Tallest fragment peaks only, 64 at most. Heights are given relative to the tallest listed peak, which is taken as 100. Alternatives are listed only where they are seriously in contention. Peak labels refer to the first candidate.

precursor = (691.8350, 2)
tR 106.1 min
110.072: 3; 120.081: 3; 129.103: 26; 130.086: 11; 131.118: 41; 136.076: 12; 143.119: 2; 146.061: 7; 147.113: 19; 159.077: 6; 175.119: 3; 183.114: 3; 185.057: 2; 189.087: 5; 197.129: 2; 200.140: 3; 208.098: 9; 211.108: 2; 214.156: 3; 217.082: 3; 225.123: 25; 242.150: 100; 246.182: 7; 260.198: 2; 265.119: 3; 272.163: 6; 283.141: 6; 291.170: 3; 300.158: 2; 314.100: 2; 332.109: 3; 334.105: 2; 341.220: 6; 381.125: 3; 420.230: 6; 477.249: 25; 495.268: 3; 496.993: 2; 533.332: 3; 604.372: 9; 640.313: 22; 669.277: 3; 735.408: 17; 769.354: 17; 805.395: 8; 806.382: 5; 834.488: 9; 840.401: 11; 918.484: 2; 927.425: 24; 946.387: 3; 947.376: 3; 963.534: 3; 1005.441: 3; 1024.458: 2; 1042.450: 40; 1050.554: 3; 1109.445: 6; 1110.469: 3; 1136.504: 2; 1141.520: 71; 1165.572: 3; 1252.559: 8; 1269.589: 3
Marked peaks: y1 at 147.113, y2 at 260.198, y3 at 420.230, y4 at 477.249, y5 at 640.313, y6 at 769.354, y7 at 840.401, y8 at 927.425, y9 at 1042.450, y10 at 1141.520, y11 at 1269.589, b2 at 242.150, b3 at 341.220, y1-H2O at 129.103, y1-NH3 at 130.086, y11-NH3 at 1252.559, b2-NH3 at 225.123, a2 at 214.156, int. SA at 159.077, int. YGC[Carbamidomethyl] at 381.125, Imm-Y at 136.076
Peptide: LQVDSAEYGC[Carbamidomethyl]LK
ID confidence: 0.99
Molecular formula: C59H95N15O21S; Precursor mass error: +0.5 ppm; Source protein: Nuclear receptor subfamily 2 group F member 6 (NR2F6, P10588); Species: Homo sapiens

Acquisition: Species of origin: Homo sapiens. Sample details: strain: HEK293T; material: cells; method: Q Exactive, data-dependent MS/MS. Enzyme used for proteolysis: trypsin. Precursor fragmentation: HCD.